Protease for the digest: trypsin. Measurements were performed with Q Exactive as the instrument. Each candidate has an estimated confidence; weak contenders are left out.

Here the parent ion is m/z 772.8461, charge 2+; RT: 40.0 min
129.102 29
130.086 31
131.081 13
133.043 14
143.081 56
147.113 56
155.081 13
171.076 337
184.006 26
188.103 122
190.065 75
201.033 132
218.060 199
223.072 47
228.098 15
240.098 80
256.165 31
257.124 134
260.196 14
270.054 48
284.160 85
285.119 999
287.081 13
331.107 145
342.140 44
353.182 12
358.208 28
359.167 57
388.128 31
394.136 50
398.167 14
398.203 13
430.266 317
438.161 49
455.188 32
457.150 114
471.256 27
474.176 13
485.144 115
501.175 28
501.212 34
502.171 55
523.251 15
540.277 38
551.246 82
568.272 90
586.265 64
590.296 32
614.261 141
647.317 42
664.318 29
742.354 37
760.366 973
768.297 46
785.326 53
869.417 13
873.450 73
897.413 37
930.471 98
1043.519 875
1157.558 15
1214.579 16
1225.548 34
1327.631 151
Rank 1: GC[Carbamidomethyl]P[Oxidation]GNP[Oxidation]GLP[Oxidation]GC[Carbamidomethyl]P[Oxidation]GLK
Conf.: 75%
Neutral mass: 1543.678 Da
What each peak is: 129.102 y1-H2O | 130.086 y1-NH3 | 133.043 imm C(cam) | 143.081 int. P[Oxidation]G-CO | 147.113 y1 | 171.076 int. P[Oxidation]G | 190.065 a2 | 218.060 b2 | 228.098 int. NP[Oxidation] | 260.196 y2 | 284.160 int. P[Oxidation]GL | 285.119 int. P[Oxidation]GN | 331.107 b3 | 342.140 int. GNP[Oxidation]G | 388.128 b4 | 398.167 int. P[Oxidation]GNP[Oxidation] | 398.203 int. NP[Oxidation]GL | 430.266 y4 | 455.188 int. P[Oxidation]GNP[Oxidation]G | 474.176 a5 | 485.144 b5-NH3 | 501.175 int. P[Oxidation]GC[Carbamidomethyl]P[Oxidation]G | 502.171 b5 | 568.272 int. P[Oxidation]GNP[Oxidation]GL | 590.296 y5 | 614.261 int. P[Oxidation]GLP[Oxidation]GC[Carbamidomethyl] | 647.317 y6 | 664.318 y13(2+) | 760.366 y7 | 768.297 b8-NH3 | 785.326 b8 | 873.450 y8 | 930.471 y9 | 1043.519 y10 | 1157.558 y11 | 1214.579 y12 | 1327.631 y13